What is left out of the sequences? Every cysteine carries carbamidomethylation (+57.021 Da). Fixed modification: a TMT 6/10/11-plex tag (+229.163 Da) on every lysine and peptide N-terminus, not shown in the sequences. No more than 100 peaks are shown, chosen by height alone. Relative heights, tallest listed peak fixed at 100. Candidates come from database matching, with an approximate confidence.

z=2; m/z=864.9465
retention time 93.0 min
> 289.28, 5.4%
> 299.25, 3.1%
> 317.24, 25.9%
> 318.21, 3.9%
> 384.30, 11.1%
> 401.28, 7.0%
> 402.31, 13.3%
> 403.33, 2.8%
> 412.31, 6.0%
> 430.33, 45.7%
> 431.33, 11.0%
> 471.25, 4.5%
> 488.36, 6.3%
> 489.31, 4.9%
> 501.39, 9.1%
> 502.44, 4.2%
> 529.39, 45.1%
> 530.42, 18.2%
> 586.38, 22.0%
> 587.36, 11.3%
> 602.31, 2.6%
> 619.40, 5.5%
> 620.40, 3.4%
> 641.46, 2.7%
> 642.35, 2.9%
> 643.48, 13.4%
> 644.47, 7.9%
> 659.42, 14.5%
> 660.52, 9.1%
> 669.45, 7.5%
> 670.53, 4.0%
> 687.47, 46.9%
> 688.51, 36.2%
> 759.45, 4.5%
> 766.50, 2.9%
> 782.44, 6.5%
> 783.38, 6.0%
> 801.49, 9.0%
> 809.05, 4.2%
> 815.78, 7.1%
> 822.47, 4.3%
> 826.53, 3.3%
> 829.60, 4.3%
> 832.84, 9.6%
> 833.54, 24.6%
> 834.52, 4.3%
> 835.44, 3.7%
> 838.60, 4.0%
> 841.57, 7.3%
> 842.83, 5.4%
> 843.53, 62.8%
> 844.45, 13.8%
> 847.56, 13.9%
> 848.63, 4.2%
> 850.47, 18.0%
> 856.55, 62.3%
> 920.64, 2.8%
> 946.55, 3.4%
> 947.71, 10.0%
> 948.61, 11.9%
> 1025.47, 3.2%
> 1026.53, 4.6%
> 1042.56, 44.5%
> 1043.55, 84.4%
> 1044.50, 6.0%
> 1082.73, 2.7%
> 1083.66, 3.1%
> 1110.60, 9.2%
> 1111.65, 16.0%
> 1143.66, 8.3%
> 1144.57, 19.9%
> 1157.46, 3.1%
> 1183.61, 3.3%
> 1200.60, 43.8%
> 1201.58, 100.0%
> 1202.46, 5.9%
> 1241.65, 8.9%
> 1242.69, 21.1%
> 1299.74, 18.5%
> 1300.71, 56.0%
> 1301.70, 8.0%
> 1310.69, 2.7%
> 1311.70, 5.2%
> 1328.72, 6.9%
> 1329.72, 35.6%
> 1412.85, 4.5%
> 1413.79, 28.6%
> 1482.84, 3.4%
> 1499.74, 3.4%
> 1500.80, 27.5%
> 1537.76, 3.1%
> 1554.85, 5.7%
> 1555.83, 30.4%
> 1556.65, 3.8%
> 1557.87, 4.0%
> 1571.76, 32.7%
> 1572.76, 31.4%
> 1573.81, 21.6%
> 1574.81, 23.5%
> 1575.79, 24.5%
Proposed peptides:
1. SLVGTPYYMSPER, 99%
Monoisotopic mass: 1727.8755 Da | Error: +1.7 ppm | Share of listed intensity explained: 33% | Bond coverage: 10 of 12 | Specificity: one end was not made by the enzyme | Order not fixed by the main ion series: P6-Y7, P11-E12
Fragment matches: 289.28 = a(1) | 317.24 = b(1) | 384.30 = y(3)-NH3 | 401.28 = y(3) | 402.31 = a(2) | 412.31 = b(2)-H2O | 430.33 = b(2) | 431.33 = b(2) isotope | 471.25 = y(4)-NH3 | 488.36 = y(4) | 501.39 = a(3) | 529.39 = b(3) | 530.42 = b(3) isotope | 586.38 = b(4) | 587.36 = b(4) isotope | 602.31 = y(5)-NH3 | 619.40 = y(5) | 659.42 = a(5) | 669.45 = b(5)-H2O | 670.53 = b(5)-H2O isotope | 687.47 = b(5) | 766.50 = b(6)-H2O | 782.44 = y(6) | 947.71 = b(7) | 1025.47 = y(8)-NH3 | 1042.56 = y(8) | 1110.60 = b(8) | 1143.66 = y(9) | 1183.61 = y(10)-NH3 | 1200.60 = y(10) | 1241.65 = b(9) | 1299.74 = y(11) | 1310.69 = b(10)-H2O | 1328.72 = b(10) | 1412.85 = y(12) | 1554.85 = b(12)

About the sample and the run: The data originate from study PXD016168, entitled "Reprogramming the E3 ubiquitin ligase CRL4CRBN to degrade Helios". Biological source: Homo sapiens. The protease here was trypsin. Data were collected with CID fragmentation on Orbitrap Fusion Lumos. Fragment m/z values are accurate only to about 0.5.